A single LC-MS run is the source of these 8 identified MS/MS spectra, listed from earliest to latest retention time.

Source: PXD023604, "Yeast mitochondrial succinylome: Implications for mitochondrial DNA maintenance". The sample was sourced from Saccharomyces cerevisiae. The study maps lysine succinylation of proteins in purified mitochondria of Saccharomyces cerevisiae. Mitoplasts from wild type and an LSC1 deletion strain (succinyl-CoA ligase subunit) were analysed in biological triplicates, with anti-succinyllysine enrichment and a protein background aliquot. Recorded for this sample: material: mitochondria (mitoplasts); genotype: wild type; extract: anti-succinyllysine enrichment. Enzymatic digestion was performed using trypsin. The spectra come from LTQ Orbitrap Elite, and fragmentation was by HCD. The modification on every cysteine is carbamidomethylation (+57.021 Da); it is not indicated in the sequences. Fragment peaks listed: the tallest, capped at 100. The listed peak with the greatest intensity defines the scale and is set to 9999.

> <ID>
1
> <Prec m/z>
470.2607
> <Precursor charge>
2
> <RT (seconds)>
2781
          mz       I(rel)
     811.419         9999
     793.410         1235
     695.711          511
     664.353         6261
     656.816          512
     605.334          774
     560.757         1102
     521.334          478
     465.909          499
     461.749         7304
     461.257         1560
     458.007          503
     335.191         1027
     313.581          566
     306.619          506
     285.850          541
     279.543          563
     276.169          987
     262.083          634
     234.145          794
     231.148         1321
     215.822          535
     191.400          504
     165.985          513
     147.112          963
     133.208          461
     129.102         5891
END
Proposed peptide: KFSIETSK
Certainty: confident, 99%
Chemical formula: C42H70N10O14 | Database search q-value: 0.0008 | Protein match: Succinate--CoA ligase [ADP-forming] subunit beta, mitochondrial (LSC2, P53312) | Position in protein: 183-190
What each peak is:
  129.102 y1-H2O+
  147.112 y1+
  234.145 y2+
  276.169 b2+
  335.191 y3+
  461.257 precursor-H2O++
  461.749 precursor-NH3++
  605.334 b5+
  664.353 y6+
  793.410 b7+
  811.419 y7+

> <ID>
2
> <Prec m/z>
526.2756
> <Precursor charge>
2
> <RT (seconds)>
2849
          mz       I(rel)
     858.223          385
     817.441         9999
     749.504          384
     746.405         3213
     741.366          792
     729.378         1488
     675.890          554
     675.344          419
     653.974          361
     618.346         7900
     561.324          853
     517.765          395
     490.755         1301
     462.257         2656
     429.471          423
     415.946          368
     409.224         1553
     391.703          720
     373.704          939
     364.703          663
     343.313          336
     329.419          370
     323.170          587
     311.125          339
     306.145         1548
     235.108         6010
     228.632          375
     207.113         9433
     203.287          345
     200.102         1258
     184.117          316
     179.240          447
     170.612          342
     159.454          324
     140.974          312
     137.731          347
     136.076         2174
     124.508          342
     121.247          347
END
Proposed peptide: AYAQGVSKK(succ)
Certainty: fairly confident, 85%
Other candidates: AYAQGVSK(succ)K [doubtful, 15%]
The doubt is over which residue is modified.
Chemical formula: C46H74N12O16 | Protein match: Citrate synthase, mitochondrial (CIT1, P00890) | Position in protein: 196-204
What each peak is (top candidate):
  136.076 imm Y
  200.102 internal AQ
  207.113 a2+
  235.108 b2+
  306.145 b3+
  364.703 y6-H2O++
  373.704 y6++
  409.224 y7++
  462.257 y3+
  490.755 y8++
  517.765 precursor-NH3++
  561.324 y4+
  618.346 y5+
  729.378 y6-NH3+
  746.405 y6+
  817.441 y7+

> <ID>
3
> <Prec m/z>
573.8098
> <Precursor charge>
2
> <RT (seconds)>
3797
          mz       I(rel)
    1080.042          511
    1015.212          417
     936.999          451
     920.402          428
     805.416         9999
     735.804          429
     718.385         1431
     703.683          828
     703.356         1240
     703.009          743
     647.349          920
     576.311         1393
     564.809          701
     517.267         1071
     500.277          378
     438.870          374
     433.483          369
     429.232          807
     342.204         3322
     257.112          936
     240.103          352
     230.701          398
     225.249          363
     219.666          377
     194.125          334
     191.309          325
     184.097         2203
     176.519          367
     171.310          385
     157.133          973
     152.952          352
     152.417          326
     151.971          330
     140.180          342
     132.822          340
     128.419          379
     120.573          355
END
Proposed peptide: LK(succ)SAASLNSR
Certainty: confident, 99%
Chemical formula: C47H83N15O18 | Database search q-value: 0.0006 | Protein match: Serine protease 1 (PRSS1, P00760) | Position in protein: 113-122
What each peak is:
  342.204 b2+
  429.232 b3+
  500.277 b4+
  517.267 y9++
  564.809 precursor-H2O++
  576.311 y5+
  647.349 y6+
  718.385 y7+
  805.416 y8+

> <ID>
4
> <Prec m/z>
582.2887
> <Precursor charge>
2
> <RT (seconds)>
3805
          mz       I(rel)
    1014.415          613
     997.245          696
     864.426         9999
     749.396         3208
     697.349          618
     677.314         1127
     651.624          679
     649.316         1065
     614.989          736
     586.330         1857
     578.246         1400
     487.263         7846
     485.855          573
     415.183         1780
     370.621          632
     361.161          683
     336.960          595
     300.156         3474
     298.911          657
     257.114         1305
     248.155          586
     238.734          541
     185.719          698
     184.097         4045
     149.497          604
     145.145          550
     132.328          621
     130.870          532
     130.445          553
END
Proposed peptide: AK(succ)DYVPSQR
Certainty: confident, 99%
Chemical formula: C50H78N14O18 | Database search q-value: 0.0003 | Protein match: 2-oxoglutarate dehydrogenase, mitochondrial (KGD1, P20967) | Position in protein: 568-576
What each peak is:
  300.156 b2+
  415.183 b3+
  487.263 y4+
  578.246 b4+
  586.330 y5+
  649.316 a5+
  677.314 b5+
  749.396 y6+
  864.426 y7+

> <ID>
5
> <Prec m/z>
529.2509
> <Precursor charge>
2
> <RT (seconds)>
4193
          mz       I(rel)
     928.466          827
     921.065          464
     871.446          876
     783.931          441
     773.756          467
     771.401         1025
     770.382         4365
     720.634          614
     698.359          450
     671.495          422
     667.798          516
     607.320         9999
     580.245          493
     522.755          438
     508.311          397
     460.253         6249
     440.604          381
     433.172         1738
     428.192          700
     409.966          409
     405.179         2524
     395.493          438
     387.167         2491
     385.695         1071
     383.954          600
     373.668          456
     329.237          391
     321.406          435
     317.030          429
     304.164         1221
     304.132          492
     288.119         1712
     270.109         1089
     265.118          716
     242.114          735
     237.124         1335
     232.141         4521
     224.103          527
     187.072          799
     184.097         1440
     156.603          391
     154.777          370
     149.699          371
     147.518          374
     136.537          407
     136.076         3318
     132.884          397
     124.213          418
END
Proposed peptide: EGTYFK(succ)GR
Certainty: confident, 99%
Chemical formula: C47H68N12O16 | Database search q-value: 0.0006 | Protein match: Dihydroxy-acid dehydratase, mitochondrial (ILV3, P39522) | Position in protein: 425-432
What each peak is:
  136.076 imm Y
  187.072 b2+
  232.141 y2+
  237.124 internal TY-CO
  265.118 internal TY
  270.109 b3-H2O+
  288.119 b3+
  304.164 y4++
  385.695 y5++
  433.172 b4-H2O+
  460.253 y3+
  580.245 b5-H2O+
  607.320 y4+
  770.382 y5+
  928.466 y7+

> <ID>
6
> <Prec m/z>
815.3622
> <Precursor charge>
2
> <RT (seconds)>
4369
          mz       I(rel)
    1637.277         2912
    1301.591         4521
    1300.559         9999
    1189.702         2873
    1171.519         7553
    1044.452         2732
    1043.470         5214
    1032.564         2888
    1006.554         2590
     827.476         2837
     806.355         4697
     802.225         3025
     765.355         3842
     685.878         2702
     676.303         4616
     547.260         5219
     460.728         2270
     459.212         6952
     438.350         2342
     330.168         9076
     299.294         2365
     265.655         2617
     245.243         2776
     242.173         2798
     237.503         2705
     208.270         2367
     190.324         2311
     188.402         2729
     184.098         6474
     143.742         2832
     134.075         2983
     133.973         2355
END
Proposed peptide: TK(succ)EQGYFEGNNSR
Certainty: fairly confident, 90%
Chemical formula: C68H100N20O27 | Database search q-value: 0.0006 | Protein match: Mitochondrial inner membrane m-AAA protease component YTA12 (YTA12, P40341) | Position in protein: 140-152
What each peak is:
  330.168 b2+
  459.212 b3+
  547.260 y5+
  676.303 y6+
  806.355 precursor-H2O++
  1043.470 y9+
  1171.519 y10+
  1300.559 y11+

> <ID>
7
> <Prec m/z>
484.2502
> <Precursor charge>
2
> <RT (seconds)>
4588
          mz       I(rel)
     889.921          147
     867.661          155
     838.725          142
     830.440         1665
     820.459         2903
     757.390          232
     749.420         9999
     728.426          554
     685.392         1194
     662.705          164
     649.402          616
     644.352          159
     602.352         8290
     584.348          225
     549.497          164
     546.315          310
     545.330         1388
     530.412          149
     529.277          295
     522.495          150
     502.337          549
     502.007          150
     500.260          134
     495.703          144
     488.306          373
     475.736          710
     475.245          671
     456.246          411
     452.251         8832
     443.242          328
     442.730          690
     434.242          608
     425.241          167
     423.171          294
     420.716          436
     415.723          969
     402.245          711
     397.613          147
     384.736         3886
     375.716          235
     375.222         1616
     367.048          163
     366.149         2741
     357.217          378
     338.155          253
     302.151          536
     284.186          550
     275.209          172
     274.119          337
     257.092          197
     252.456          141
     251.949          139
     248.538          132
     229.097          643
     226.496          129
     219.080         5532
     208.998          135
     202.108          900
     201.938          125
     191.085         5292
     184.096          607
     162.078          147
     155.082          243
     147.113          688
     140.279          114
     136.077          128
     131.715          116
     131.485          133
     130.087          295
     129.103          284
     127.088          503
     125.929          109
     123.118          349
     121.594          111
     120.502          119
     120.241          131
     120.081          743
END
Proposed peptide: M(ox)AFGGLK(succ)K
Certainty: confident, 99%
Chemical formula: C43H70N10O13S | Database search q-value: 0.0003 | Protein match: Cytochrome c isoform 1 (CYC1, P00044) | Position in protein: 86-93
What each peak is:
  120.081 imm F
  129.103 y1-H2O+
  130.087 y1-NH3+
  147.113 y1+
  155.082 b2-CH4SO+
  191.085 a2+
  219.080 b2+
  302.151 b3-CH4SO+
  338.155 a3+
  357.217 y2-H2O+
  366.149 b3+
  375.222 y2+
  423.171 b4+
  452.251 precursor-CH4SO++
  456.246 internal GGLK(succ)
  475.245 precursor-H2O++
  475.736 precursor-NH3++
  488.306 y3+
  529.277 b6-CH4SO+
  545.330 y4+
  602.352 y5+
  749.420 y6+
  757.390 b7-CH4SO+
  820.459 y7+

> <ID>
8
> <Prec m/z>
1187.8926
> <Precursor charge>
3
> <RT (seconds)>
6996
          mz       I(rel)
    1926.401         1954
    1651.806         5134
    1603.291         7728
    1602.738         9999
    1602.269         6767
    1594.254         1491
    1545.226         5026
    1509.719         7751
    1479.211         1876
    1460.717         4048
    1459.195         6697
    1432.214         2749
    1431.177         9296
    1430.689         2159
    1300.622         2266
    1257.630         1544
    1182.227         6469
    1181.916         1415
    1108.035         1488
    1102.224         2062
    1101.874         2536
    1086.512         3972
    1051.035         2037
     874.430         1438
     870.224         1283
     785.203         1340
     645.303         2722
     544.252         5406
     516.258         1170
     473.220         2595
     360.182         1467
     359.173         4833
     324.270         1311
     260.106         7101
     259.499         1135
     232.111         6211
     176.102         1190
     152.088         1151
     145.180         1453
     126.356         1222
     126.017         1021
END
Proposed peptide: CVVNATGPYSDAILQM(ox)DRNPSGLPDSPLNDNSK
Certainty: fairly confident, 90%
Chemical formula: C148H237N43O55S2 | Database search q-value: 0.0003 | Protein match: Glycerol-3-phosphate dehydrogenase, mitochondrial (GUT2, P32191) | Position in protein: 279-311
What each peak is:
  232.111 y4++
  260.106 b2+
  359.173 b3+
  473.220 b4+
  516.258 a5+
  544.252 b5+
  645.303 b6+
  874.430 y8+
  1086.512 y10+
  1182.227 precursor-NH3+++
  1300.622 y24++
  1430.689 y26++
  1459.195 y27++
  1509.719 y28++
  1545.226 y29++
  1602.269 y30++
  1651.806 y31++